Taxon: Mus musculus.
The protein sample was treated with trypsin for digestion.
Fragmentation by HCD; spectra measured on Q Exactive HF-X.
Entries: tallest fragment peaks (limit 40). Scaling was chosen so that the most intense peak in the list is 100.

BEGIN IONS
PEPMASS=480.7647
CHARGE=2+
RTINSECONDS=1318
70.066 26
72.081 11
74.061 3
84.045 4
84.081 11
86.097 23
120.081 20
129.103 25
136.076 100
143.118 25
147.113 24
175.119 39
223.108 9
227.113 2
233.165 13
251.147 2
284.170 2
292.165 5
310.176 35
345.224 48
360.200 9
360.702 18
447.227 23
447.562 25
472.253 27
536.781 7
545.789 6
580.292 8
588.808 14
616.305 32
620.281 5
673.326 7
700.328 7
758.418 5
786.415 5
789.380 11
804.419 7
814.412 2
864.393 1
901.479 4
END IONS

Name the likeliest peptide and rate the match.
RSSAVDGLR, high, 95%

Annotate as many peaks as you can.
72.081 V immonium, 86.097 L/I immonium, 175.119 y1, 227.113 b2-NH3, 345.224 y3, 472.253 parent-NH3 2+, 616.305 b6, 673.326 b7, 758.418 a8, 786.415 b8, 804.419 y8

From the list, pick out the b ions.
b6, b7 and b8.

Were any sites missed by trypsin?
1 found, after R1.